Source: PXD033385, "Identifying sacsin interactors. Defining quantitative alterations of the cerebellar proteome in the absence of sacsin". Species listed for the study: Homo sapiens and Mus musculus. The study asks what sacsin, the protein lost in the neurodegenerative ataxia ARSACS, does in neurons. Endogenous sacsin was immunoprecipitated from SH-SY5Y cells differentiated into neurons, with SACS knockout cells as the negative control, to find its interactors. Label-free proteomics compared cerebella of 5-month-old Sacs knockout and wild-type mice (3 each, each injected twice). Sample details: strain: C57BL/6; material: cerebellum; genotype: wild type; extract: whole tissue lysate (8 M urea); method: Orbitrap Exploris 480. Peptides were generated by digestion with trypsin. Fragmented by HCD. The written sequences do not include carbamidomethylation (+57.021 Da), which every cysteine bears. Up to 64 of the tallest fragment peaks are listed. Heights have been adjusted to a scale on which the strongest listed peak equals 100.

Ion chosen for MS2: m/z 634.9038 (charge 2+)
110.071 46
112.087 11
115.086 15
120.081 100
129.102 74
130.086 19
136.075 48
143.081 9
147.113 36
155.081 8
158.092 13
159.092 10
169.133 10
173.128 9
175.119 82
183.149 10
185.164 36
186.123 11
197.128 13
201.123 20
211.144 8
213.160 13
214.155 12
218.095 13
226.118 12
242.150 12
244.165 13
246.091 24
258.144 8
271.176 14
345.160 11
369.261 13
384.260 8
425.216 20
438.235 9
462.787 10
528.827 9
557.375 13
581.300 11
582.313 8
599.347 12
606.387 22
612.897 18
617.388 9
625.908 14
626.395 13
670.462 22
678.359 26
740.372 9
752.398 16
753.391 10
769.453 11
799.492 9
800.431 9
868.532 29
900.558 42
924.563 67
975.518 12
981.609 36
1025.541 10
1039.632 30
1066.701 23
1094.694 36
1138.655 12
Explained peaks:
* 112.087 = R-NH3 immonium
* 158.092 = y1-NH3+
* 175.119 = y1+
* 185.164 = a2+
* 213.160 = b2+
* 271.176 = y2-NH3+
* 369.261 = b3+
* 384.260 = y3-NH3+
* 528.827 = y9++
* 557.375 = y5+
* 582.313 = b5-NH3+
* 599.347 = b5+
* 625.908 = p-H2O++
* 626.395 = p-NH3++
* 670.462 = y6+
* 769.453 = b7+
* 799.492 = y7+
* 868.532 = b8+
* 900.558 = y8+
* 981.609 = b9+
* 1039.632 = y9-NH3+
* 1066.701 = a10+
* 1094.694 = b10+
Best candidate: IVRTEIGVLLR
P(correct): 0.99
Calculated monoisotopic mass: 1267.7976 Da | Intensity explained: 38% | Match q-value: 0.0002 | Order not shown by the fragments: I1-V2